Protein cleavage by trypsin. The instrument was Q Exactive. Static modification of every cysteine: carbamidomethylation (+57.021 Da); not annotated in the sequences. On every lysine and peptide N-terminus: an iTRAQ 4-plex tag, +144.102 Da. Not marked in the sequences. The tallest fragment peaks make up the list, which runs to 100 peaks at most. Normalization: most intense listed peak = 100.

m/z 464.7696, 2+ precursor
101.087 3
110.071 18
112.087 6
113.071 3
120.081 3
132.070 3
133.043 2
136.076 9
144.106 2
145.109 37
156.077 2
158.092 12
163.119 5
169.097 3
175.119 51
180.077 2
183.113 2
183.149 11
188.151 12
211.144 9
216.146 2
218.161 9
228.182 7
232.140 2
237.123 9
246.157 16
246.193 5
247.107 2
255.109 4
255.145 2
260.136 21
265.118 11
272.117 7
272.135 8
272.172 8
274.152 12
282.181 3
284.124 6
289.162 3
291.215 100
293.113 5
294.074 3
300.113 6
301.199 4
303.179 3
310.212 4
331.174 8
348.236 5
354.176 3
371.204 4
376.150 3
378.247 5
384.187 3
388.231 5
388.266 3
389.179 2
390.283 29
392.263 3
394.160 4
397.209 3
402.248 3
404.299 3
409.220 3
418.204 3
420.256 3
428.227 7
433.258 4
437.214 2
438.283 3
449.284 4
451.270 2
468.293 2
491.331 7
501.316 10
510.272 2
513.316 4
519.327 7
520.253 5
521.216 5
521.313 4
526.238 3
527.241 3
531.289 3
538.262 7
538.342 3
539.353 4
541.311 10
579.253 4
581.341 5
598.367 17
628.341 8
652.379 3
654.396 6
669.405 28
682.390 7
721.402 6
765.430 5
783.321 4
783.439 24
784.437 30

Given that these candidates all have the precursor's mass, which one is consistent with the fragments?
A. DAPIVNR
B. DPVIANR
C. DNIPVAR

Option A, DAPIVNR. A count of matched b and y ions gives 10 for A, 4 for B and 4 for C.

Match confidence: firm, 99%
Peak annotations: y1+ = 175.119 | y2+ = 289.162 | y3+ = 388.231 | y4+ = 501.316 | y5+ = 598.367 | y6+ = 669.405 | b1+ = 260.136 | b2+ = 331.174 | b3+ = 428.227 | b4+ = 541.311 | y1-NH3+ = 158.092 | y2-NH3+ = 272.135 | y3-NH3+ = 371.204 | y5-NH3+ = 581.341 | y6-NH3+ = 652.379 | a1+ = 232.140 | a2+ = 303.179 | a4+ = 513.316 | int API = 282.181 | int PIV = 310.212 | imm. R-NH3 = 112.087 | whole tag = 145.109